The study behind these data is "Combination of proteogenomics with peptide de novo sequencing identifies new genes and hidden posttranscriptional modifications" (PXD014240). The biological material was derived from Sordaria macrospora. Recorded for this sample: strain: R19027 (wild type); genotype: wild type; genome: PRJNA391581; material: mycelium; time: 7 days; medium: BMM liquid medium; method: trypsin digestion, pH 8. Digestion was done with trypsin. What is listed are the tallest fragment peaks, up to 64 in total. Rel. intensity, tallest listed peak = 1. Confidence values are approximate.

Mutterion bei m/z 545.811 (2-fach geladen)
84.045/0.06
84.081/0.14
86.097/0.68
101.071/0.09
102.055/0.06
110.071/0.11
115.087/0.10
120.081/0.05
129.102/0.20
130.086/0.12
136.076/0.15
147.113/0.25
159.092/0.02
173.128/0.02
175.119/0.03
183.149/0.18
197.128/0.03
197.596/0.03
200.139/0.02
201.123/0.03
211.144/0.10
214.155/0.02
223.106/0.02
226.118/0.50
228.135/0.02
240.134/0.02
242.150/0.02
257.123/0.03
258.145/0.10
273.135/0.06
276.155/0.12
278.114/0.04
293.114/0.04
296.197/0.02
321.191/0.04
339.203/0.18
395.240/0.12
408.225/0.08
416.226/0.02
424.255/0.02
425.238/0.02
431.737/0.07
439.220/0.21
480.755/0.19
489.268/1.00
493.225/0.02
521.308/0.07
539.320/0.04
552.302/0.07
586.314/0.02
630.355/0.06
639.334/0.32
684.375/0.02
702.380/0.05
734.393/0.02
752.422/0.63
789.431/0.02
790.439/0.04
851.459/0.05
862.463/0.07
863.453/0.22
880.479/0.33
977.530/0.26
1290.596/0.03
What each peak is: 84.045 = E-H2O immonium | 84.081 = K-NH3 immonium | 86.097 = L/I immonium | 101.071 = Q immonium | 102.055 = E immonium | 129.102 = y1-H2O+ | 130.086 = y1-NH3+ | 136.076 = Y immonium | 147.113 = y1+ | 173.128 = LS-CO internal | 183.149 = a2+ | 201.123 = LS internal | 211.144 = b2+ | 214.155 = QL-CO internal | 226.118 = PQ internal | 242.150 = QL internal | 258.145 = y2-H2O+ | 276.155 = y2+ | 293.114 = YE internal | 321.191 = b3-H2O+ | 339.203 = b3+ | 431.737 = y7-H2O++ | 439.220 = y3+ | 480.755 = y8-NH3++ | 489.268 = y8++ | 521.308 = b5-H2O+ | 539.320 = b5+ | 552.302 = y4+ | 639.334 = y5+ | 702.380 = PQLSIY internal | 752.422 = y6+ | 862.463 = y7-H2O+ | 863.453 = y7-NH3+ | 880.479 = y7+ | 977.530 = y8+
Rank 1: IPQLSIYEK
Match confidence: 99%
Elemental formula: C51H83N11O15
Monoisotopic mass: 1089.6070 Da
Matched intensity: 85%
Bond coverage: 8 of 8
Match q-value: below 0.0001